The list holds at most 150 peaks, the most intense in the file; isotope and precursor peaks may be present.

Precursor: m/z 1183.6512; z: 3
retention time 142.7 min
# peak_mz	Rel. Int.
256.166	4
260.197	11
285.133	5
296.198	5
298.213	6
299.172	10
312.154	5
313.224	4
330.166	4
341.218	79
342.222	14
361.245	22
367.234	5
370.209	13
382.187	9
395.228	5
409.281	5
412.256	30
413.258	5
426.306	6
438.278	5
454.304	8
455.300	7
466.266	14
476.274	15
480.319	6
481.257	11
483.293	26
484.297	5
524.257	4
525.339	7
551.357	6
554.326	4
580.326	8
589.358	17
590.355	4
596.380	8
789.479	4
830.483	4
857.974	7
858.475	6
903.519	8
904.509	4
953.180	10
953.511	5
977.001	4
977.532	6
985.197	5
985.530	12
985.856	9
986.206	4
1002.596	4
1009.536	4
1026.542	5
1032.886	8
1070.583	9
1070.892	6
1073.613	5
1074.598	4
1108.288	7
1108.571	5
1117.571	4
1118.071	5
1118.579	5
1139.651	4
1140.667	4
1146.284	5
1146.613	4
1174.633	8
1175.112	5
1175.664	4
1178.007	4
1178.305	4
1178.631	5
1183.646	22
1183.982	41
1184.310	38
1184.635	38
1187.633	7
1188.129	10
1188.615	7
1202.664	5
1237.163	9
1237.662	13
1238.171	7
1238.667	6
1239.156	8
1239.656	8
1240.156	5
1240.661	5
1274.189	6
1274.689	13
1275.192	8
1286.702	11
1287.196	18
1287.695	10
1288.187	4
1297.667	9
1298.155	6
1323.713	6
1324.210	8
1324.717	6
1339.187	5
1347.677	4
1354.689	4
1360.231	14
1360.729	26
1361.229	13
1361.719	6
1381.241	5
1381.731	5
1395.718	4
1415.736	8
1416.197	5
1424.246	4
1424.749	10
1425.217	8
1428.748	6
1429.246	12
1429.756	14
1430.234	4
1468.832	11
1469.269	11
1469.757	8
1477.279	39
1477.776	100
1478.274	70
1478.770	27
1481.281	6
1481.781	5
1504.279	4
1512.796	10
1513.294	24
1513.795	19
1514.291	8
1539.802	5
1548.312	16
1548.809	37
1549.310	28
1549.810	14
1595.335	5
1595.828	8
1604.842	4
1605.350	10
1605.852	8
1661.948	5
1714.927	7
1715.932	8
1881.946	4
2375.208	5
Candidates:
* INLIAAPHFVVTTQTLDREGGIEAVNSILDTIK, 99%
Modifications: none | Calculated mass: 3547.9250 Da | Explained intensity: 72% | Bond coverage: 20 of 32 | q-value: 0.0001 | Taxon: Caenorhabditis elegans | Residues whose order the peaks leave open: I1-L3, T12-D17, R18-I22, I32-K33
Assignments: 260.20 [y_2] | 361.25 [y_3] | 476.27 [y_4] | 589.36 [y_5] | 789.48 [y_7] | 903.52 [y_8] | 1002.60 [y_9] | 1073.61 [y_10] | 1202.66 [y_11] | 1714.93 [y_16] | 857.97 [y_16++] | 1187.63 [y_22++] | 1237.16 [y_23++] | 1286.70 [y_24++] | 1360.23 [y_25++] | 1428.75 [y_26++] | 1477.28 [y_27++] | 1512.80 [y_28++] | 1548.31 [y_29++] | 1604.84 [y_30++] | 341.22 [b_3] | 454.30 [b_4] | 525.34 [b_5] | 596.38 [b_6] | 830.48 [b_8] | 1274.19 [b_24++] | 1323.71 [b_25++] | 1424.25 [b_27++] | 1504.28 [y_28-NH3++] | 1539.80 [y_29-NH3++] | 1415.74 [b_27-NH3++] | 313.22 [a_3] | 426.31 [a_4] | 1183.65 [prec+++] | 256.17 [internal IAA] | 298.21 [internal LIA] | 312.15 [internal TLD-H2O] | 330.17 [internal TLD] | 382.19 [internal PHF] | 412.26 [internal NLIA] | 481.26 [internal PHFV] | 580.33 [internal PHFVV] | 342.22 [b_3 iso1] | 413.26 [internal NLIA iso1] | 590.36 [y_5 iso1] | 858.48 [y_16++ iso1] | 1183.98 [prec+++ iso1] | 1184.31 [prec+++ iso2] | 1184.64 [prec+++ iso3] | 1188.13 [y_22++ iso1] | 1237.66 [y_23++ iso1] | 1238.17 [y_23++ iso2] | 1238.67 [y_23++ iso3] | 1274.69 [b_24++ iso1] | 1275.19 [b_24++ iso2] | 1287.20 [y_24++ iso1] | 1287.70 [y_24++ iso2] | 1288.19 [y_24++ iso3] | 1324.21 [b_25++ iso1] | 1324.72 [b_25++ iso2] | 1360.73 [y_25++ iso1] | 1361.23 [y_25++ iso2] | 1361.72 [y_25++ iso3] | 1424.75 [b_27++ iso1] | 1429.25 [y_26++ iso1] | 1429.76 [y_26++ iso2] | 1477.78 [y_27++ iso1] | 1478.27 [y_27++ iso2] | 1478.77 [y_27++ iso3] | 1513.29 [y_28++ iso1] | 1513.80 [y_28++ iso2] | 1514.29 [y_28++ iso3] | 1548.81 [y_29++ iso1] | 1549.31 [y_29++ iso2] | 1549.81 [y_29++ iso3] | 1605.35 [y_30++ iso1] | 1605.85 [y_30++ iso2] | 1715.93 [y_16 iso1]

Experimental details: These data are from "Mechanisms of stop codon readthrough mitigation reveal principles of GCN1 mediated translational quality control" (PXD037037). The study covers Caenorhabditis elegans and Homo sapiens. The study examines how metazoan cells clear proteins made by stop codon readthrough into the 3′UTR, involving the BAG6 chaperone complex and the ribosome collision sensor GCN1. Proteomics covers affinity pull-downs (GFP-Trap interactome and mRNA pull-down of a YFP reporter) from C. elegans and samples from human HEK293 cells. The enzyme used for digestion was trypsin. MS2 spectra: HCD, acquired on Q Exactive HF.